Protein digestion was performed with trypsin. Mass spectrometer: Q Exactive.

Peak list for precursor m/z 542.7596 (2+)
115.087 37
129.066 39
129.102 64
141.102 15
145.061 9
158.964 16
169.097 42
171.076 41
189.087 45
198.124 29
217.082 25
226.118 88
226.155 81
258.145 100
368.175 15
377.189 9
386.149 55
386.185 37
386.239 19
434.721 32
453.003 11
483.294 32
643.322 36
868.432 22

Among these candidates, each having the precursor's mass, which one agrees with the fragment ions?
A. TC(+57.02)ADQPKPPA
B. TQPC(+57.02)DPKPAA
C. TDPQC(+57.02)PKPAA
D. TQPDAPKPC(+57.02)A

C, sequence TDPQC(+57.02)PKPAA. For the b and y ions, the match counts are 0 for A, 3 for B, 7 for C and 1 for D.

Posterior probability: 0.99
Peak labels:
258.145,y(3) +PAA
386.239,y(4) +K
483.294,y(5) +P
643.322,y(6) +C(+57.02)
868.432,y(8) +PQ
434.721,y(8)++
217.082,b(2) +TD
189.087,a(2)
386.149,internal PQC(+57.02)
386.185,internal C(+57.02)PK